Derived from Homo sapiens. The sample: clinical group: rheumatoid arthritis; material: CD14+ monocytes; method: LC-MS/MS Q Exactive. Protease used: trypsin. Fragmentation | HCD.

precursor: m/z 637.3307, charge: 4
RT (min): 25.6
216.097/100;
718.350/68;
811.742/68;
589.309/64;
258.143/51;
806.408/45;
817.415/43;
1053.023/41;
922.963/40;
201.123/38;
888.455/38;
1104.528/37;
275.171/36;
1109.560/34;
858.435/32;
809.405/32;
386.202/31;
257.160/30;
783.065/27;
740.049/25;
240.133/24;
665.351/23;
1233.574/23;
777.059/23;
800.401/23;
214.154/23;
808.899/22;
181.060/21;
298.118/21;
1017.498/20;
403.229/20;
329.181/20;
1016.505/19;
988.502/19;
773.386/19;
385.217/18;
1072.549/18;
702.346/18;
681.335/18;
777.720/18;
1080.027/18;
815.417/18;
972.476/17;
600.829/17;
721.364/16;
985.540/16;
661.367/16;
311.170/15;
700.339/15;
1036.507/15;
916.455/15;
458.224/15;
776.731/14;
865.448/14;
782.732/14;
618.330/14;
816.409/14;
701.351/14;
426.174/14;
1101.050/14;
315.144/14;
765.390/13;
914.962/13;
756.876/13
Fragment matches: 216.097 -> internal-SQ, 718.350 -> y5, 811.742 -> y20+++, 589.309 -> y4, 258.143 -> y2-NH3, 817.415 -> y6, 1053.023 -> y17++, 201.123 -> b2, 888.455 -> y7, 1104.528 -> y9, 275.171 -> y2, 1109.560 -> y18++, 809.405 -> y13++, 386.202 -> y3-NH3, 257.160 -> y2-H2O, 783.065 -> y19+++ M+1, 740.049 -> y18+++, 1233.574 -> y10, 800.401 -> y6-NH3, 1017.498 -> y8, 403.229 -> y3, 329.181 -> b3, 988.502 -> y16++, 773.386 -> b7, 385.217 -> y3-H2O, 1072.549 -> b18++, 702.346 -> b6, 681.335 -> y11++, 311.170 -> b3-H2O, 700.339 -> y5-H2O, 458.224 -> internal-SQLE, 865.448 -> b15++, 782.732 -> y19+++, 1101.050 -> y18-NH3++, 315.144 -> internal-WQ
Candidate peptides:
* ISQLEMARQKKESEAVEWQQK [almost certain, 99%]
Mods: none
Chemical formula: C109H180N32O36S
Calculated mass: 2545.2959 Da
Intensity explained: 65%
Bonds covered: 18 of 20
Species: Homo sapiens
Precursor neutral mass: 2545.294 Da
Order not fixed by the main ion series: Q9-K10, Q20-K21